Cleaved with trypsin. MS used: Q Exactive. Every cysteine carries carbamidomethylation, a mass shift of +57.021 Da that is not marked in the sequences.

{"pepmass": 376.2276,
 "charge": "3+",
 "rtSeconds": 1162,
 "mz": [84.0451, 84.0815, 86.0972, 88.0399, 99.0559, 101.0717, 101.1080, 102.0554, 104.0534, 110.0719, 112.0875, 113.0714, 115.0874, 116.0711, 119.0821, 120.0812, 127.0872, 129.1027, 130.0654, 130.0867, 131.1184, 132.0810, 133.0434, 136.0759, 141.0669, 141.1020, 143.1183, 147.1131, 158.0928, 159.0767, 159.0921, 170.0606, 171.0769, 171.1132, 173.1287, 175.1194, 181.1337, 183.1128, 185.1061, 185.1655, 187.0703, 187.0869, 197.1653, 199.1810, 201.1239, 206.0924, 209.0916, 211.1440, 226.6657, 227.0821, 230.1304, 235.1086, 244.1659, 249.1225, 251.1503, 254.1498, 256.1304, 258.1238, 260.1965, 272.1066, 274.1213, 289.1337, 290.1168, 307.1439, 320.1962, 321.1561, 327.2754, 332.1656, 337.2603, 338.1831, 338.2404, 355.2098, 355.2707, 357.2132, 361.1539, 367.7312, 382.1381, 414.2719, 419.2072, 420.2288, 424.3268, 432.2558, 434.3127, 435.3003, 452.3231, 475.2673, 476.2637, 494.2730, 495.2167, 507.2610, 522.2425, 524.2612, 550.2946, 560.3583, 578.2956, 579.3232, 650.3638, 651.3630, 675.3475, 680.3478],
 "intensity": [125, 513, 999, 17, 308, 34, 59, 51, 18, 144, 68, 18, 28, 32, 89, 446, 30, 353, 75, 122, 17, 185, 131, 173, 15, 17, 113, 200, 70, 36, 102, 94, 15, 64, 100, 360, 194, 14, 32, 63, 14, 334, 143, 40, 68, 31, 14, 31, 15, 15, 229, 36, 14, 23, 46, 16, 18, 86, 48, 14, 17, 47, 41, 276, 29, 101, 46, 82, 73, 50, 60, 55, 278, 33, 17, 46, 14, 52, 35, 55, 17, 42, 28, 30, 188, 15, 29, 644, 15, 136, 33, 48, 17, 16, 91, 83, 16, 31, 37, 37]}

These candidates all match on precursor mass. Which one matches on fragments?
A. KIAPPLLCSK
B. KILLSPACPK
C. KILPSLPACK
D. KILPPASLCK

Select D (KILPPASLCK).

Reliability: 0.99
Matched peaks: 84.0815 = imm(K-NH3), 86.0972 = imm(L/I), 101.1080 = a1, 129.1027 = y1-H2O, 130.0867 = y1-NH3, 133.0434 = imm(C(cam)), 147.1131 = y1, 226.6657 = b4++, 256.1304 = int. PAS, 289.1337 = y2-H2O, 290.1168 = y2-NH3, 307.1439 = y2, 327.2754 = a3, 337.2603 = b3-H2O, 338.1831 = y6++, 338.2404 = b3-NH3, 355.2707 = b3, 361.1539 = int. SLC, 420.2288 = y3, 424.3268 = a4, 434.3127 = b4-H2O, 435.3003 = b4-NH3, 452.3231 = b4, 507.2610 = y4, 578.2956 = y5, 675.3475 = y6